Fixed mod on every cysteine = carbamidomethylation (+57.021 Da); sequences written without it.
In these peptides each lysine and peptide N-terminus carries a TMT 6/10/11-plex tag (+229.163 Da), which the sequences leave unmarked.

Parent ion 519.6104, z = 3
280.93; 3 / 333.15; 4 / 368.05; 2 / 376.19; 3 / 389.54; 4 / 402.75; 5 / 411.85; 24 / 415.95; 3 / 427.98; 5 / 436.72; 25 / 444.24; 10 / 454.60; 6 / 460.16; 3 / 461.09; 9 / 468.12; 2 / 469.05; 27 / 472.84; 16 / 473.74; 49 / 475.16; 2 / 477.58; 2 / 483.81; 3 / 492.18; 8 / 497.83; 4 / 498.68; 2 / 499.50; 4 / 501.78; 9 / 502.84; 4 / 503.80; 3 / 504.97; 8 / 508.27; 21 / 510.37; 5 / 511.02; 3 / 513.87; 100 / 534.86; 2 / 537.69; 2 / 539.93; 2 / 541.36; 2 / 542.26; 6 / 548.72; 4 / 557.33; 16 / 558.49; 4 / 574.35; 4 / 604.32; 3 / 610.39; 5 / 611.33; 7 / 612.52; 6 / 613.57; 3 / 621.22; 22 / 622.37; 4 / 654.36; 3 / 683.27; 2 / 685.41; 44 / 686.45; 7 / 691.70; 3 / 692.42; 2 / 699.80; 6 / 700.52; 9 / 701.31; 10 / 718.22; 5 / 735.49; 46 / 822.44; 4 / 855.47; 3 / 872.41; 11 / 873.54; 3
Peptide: LTIQHNCQTGR
Confidence: very high
Formula: C61[13C]4H110N21[15N]O20S | Theoretical neutral mass: 1555.8092 Da | Mass error: +0.1 ppm | Bonds covered: 6 of 10 | From protein: DNA damage-binding protein CMR1 (CMR1, Q12510) | Position in protein: 433-443 | Order not fixed by the main ion series: L1-T2, I3-Q4, T9-R11
What each peak is:
y3	333.15
b5 2+	411.85
y7 2+	436.72
b2	444.24
y4	461.09
b6 2+	469.05
y8-NH3 2+ or y8-H2O 2+	492.18
prec-H2O 3+	513.87
b3 or y9 2+	557.33
y5	621.22
y5 iso1	622.37
b4	685.41
b4 iso1	686.45
b5	822.44
y7	872.41
y7 iso1	873.54

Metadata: organism=Saccharomyces cerevisiae. The sample: run type: fraction series; method: TMT 2-plex, multinotch SPS-MS3, Orbitrap Fusion; fraction: fraction 20. MS2 resolution: low (0.5 m/z tolerance).